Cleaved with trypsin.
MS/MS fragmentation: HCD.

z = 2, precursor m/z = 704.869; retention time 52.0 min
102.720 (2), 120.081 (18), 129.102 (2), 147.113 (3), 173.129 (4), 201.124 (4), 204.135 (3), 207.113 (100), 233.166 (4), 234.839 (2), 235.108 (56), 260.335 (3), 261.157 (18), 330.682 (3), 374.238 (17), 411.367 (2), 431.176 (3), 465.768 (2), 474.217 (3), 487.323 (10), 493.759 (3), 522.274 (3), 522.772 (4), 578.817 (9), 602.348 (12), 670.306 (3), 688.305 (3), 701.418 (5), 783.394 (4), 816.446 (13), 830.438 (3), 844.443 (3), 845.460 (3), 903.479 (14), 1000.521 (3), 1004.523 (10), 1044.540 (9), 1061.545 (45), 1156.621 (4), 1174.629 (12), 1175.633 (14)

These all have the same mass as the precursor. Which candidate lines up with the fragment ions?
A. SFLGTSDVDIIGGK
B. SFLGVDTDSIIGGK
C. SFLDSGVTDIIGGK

A, which is SFLGTSDVDIIGGK.

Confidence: 0.99
Peak identities:
ion	m/z
y1	147.113
y2	204.135
y3	261.157
y4	374.238
y5	487.323
y6	602.348
y7	701.418
y8	816.446
y9	903.479
y10	1004.523
y11	1061.545
y12	1174.629
b2	235.108
y1-H2O	129.102
y10-H2O 2+	493.759
y11-H2O 2+	522.274
y12-H2O	1156.621
y12-H2O 2+	578.817
a2	207.113
immonium F	120.081
y11-H2O 2+ M+1	522.772
y12 M+1	1175.633